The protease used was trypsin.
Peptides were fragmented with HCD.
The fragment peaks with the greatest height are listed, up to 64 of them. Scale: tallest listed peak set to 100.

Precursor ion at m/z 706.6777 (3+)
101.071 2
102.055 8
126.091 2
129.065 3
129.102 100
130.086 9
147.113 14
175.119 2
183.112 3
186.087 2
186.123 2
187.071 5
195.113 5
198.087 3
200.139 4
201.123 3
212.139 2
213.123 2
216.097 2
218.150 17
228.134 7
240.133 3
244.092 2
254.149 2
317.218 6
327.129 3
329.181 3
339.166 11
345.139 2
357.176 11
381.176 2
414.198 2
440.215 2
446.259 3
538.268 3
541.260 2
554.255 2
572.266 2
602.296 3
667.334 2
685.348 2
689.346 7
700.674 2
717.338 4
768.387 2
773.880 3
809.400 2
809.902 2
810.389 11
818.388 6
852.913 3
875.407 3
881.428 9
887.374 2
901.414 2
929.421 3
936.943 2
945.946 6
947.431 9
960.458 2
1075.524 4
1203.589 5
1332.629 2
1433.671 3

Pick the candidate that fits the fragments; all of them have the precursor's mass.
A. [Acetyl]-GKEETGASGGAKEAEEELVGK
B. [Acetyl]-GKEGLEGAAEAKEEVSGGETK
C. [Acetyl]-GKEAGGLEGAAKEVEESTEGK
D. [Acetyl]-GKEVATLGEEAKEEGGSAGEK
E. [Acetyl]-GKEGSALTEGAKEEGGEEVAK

Answer E: [Acetyl]-GKEGSALTEGAKEEGGEEVAK. Per candidate, the matched b and y ions number 5 for A, 7 for B, 5 for C, 5 for D and 25 for E.

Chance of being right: 0.99
Matched peaks: 101.071: internal-GA-CO | 102.055: immonium E | 129.065: internal-GA | 129.102: y1-H2O+ | 130.086: y1-NH3+ | 147.113: y1+ | 187.071: internal-EG | 198.087: internal-GSA-H2O | 200.139: a2+ | 201.123: y2-NH3+ | 216.097: internal-GSA | 218.150: y2+ | 228.134: b2+ | 244.092: internal-EGG | 317.218: y3+ | 329.181: a3+ | 339.166: b3-H2O+ | 345.139: internal-EGSA | 357.176: b3+ | 414.198: b4+ | 446.259: y4+ | 538.268: y10++ | 554.255: b6-H2O+ | 572.266: b6+ | 602.296: y12++ | 667.334: b7-H2O+ | 685.348: b7+ | 689.346: y7+ | 700.674: precursor-H2O+++ | 717.338: y14++ | 768.387: b8-H2O+ | 773.880: y15++ | 809.400: y16++ | 809.902: y16++ iso1 | 818.388: y8+ | 852.913: y17++ | 881.428: y18++ | 901.414: b18++ | 929.421: y9-H2O+ | 936.943: y19-H2O++ | 945.946: y19++ | 947.431: y9+ | 1075.524: y10+ | 1203.589: y12+ | 1332.629: y13+ | 1433.671: y14+